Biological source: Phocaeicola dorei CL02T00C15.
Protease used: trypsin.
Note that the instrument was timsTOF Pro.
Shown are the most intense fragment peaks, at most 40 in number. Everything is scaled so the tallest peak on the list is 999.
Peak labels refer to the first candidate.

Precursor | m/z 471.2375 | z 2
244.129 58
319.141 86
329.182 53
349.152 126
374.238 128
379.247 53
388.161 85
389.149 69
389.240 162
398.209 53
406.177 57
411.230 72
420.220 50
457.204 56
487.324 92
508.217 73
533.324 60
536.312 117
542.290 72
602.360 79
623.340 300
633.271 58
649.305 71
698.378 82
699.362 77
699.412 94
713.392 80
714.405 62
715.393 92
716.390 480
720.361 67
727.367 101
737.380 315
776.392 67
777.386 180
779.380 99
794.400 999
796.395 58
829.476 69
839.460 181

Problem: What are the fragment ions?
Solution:
389.240: y3 +LEK
536.312: y4 +F
623.340: y5 +S
737.380: y6 +N
794.400: y7 +G
319.141: b3 +FGN
406.177: b4 +S
720.361: y6-NH3
776.392: y7-H2O
777.386: y7-NH3
388.161: b4-H2O
389.149: b4-NH3
649.305: b6-NH3
349.152: int NSF

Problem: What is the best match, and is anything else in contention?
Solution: FGNSFLEK
Confidence in the match: 0.99

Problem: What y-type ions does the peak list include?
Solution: y3, y4, y5, y6 and y7.

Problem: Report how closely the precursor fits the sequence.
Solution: The computed m/z is 471.2400; the error is therefore -5.3 ppm.

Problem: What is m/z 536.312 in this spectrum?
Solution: Ion y4 is the peak at m/z 536.312: the last 4 residues (FLEK), charge 1+.